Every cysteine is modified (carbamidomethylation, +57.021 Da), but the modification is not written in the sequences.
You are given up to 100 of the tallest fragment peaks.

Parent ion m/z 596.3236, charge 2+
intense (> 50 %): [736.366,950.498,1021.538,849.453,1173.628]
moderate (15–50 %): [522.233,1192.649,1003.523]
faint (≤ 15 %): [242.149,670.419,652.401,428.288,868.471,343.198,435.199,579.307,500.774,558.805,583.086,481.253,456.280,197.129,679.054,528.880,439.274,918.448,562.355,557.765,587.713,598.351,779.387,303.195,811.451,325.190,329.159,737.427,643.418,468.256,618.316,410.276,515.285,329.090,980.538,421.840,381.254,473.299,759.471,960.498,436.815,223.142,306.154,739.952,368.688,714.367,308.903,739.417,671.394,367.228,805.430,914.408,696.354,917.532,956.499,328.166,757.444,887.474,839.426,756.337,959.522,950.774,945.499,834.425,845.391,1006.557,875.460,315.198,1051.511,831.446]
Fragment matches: y2 at 306.154, y3 at 435.199, y4 at 522.233, y5 at 736.366, y5 2+ at 368.688, y6 at 849.453, y7 at 950.498, y8 at 1021.538, b3 at 242.149, b4 at 343.198, b5 at 456.280, b6 at 670.419, b7 at 757.444, y6-H2O at 831.446, y8-H2O at 1003.523, y9-H2O 2+ at 558.805, b4-H2O at 325.190, b6-H2O at 652.401, b8-H2O at 868.471, a5 at 428.288
Proposed peptides:
- GLATLK(hib)SEMR: good
Theoretical neutral mass: 1190.6329 Da
Share of listed intensity explained: 68%
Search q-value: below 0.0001
From protein: Laminin subunit gamma-2 (Lamc2, G5E874)
Location: 1045-1054
Species: Mus musculus
Neutral mass: 1190.633 Da

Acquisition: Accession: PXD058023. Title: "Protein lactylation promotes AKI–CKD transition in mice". In terms of species, the sample is from Mus musculus. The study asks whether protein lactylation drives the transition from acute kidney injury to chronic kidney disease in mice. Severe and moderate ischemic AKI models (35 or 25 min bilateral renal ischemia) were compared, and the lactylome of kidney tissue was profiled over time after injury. Recorded for this sample: material: kidney. The protease used was trypsin. Analysis was carried out on timsTOF Pro. Peaks come from MaxQuant's processed lists, in which most multiply charged fragments are given as 1+.